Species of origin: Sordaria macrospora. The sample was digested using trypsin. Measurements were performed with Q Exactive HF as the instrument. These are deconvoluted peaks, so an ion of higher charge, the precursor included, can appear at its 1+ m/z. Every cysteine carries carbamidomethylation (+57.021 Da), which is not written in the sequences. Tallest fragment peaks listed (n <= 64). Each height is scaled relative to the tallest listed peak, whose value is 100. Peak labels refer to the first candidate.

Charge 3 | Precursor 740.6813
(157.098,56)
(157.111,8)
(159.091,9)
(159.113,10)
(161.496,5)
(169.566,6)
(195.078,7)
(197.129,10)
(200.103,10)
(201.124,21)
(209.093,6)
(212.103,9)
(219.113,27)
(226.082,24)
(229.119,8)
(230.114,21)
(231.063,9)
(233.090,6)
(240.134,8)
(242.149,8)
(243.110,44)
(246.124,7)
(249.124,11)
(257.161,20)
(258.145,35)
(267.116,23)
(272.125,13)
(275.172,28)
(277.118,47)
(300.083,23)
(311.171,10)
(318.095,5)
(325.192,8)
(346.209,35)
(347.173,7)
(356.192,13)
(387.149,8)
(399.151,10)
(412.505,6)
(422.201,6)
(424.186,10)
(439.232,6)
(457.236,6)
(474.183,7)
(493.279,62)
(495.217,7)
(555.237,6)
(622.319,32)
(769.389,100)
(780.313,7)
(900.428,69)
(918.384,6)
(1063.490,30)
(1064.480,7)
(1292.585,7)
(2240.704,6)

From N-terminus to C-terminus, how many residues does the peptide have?
Its length is 19 residues.

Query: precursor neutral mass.
2219.022 Da, where the mass equals 3 times (m/z − 1.00728).

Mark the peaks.
275.172	y2
346.209	y3
493.279	y4
622.319	y5
769.389	y6
900.428	y7
1063.490	y8
157.098	b2
272.125	b3
387.149	b4
474.183	b5
257.161	y2-H2O
258.145	y2-NH3
555.237	b6-H2O
200.103	int(AQ)
212.103	int(TQ-H2O)
219.113	int(FA)
230.114	int(TQ)
231.063	int(DD)
242.149	int(QL)
243.110	int(NQ)
249.124	int(FE-CO)
277.118	int(FE)
300.083	int(DDS-H2O)
318.095	int(DDS)
347.173	int(FAQ)
356.192	int(NQL)
424.186	int(FEF)

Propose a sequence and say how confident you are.
* GVDDSVNQLTQYMFEFAQK (almost certain, 99%)

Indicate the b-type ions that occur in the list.
b2, b3, b4 and b5.

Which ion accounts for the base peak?
m/z 769.389 represents y6, namely the last 6 residues (FEFAQK), charge 1+.